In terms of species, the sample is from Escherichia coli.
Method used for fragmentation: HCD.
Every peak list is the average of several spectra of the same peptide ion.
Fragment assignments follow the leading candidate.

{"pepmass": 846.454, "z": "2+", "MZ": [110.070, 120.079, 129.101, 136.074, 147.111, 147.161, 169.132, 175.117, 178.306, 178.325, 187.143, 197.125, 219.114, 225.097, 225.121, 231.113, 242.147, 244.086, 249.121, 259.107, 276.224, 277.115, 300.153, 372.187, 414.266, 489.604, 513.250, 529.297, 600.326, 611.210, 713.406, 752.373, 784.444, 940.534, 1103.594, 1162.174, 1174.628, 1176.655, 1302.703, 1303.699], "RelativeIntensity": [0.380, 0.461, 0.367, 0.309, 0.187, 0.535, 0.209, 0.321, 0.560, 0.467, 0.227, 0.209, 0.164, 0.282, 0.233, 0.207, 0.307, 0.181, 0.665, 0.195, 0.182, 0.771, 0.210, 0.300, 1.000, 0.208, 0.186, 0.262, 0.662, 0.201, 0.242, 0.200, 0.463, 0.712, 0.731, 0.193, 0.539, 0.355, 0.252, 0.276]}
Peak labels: 120.08 = imm. F; 129.10 = y1-18; 136.07 = imm. Y; 147.11 = y1; 242.15 = internal-LQ; 244.09 = internal-ADG; 249.12 = a2; 259.11 = b2-18; 277.12 = b2; 300.15 = internal-IAD; 372.19 = b3-18; 414.27 = y4; 529.30 = y5; 600.33 = y6; 713.41 = y7; 784.44 = y8; 940.53 = y10; 1103.59 = y11; 1174.63 = y12; 1302.70 = y13; 1303.70 = y13 isotope
Suggested sequence: EFLQAYGVAIADGPLK
Confidence: 0.99
Modifications: none | Elemental formula: C79H122N18O23